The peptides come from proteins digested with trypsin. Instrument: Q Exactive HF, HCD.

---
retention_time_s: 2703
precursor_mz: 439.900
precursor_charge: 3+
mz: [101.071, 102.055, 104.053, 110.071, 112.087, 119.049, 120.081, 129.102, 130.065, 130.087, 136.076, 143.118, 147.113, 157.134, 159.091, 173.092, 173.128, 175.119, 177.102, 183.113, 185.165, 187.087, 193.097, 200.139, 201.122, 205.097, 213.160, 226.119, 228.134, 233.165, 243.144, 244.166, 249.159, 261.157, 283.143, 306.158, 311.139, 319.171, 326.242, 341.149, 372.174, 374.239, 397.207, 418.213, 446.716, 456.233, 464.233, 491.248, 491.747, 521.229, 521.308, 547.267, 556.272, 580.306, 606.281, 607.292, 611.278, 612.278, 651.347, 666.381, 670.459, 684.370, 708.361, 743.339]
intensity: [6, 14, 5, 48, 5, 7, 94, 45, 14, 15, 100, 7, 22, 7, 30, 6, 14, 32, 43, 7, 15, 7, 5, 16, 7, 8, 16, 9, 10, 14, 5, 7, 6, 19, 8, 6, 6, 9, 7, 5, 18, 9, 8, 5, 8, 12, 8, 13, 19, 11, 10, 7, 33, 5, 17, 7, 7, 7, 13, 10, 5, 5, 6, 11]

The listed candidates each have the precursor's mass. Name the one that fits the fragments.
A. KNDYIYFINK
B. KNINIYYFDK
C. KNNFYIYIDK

Option A. b and y ions matched: 7 for A, 2 for B and 2 for C.

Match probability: 0.99
Peak assignments: 147.113: y1, 261.157: y2, 374.239: y3, 521.308: y4, 684.370: y5, 243.144: b2, 521.229: b4, 129.102: y1-H2O, 130.087: y1-NH3, 226.119: b2-NH3, 341.149: b3-NH3, 120.081: imm F, 136.076: imm Y